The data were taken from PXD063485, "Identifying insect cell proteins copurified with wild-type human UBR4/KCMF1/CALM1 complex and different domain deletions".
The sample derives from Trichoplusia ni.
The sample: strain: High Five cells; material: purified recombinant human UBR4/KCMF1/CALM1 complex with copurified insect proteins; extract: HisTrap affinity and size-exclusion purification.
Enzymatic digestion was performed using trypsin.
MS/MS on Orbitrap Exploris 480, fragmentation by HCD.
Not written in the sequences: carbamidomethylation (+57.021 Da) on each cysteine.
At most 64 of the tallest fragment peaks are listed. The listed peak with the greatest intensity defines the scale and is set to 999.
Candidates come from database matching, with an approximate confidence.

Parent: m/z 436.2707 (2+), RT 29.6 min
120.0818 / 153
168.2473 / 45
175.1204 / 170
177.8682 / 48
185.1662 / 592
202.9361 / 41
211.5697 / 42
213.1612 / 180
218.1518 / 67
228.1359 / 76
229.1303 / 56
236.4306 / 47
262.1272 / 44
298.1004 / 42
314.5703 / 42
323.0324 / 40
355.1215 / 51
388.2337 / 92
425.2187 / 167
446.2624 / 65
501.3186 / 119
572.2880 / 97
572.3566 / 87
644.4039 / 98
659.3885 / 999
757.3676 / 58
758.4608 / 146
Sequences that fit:
* IVSALAAAR	0.99
Mods: none
Chemical formula: C38H70N12O11
Calculated mass: 870.5287 Da
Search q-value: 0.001
Observed mass: 870.527 Da
Residues whose order the peaks leave open: none
Identified fragments: 175.12: y1+, 388.23: y4+, 501.32: y5+, 572.36: y6+, 659.39: y7+, 758.46: y8+, 213.16: b2+, 229.13: y2-NH3+, 185.17: a2+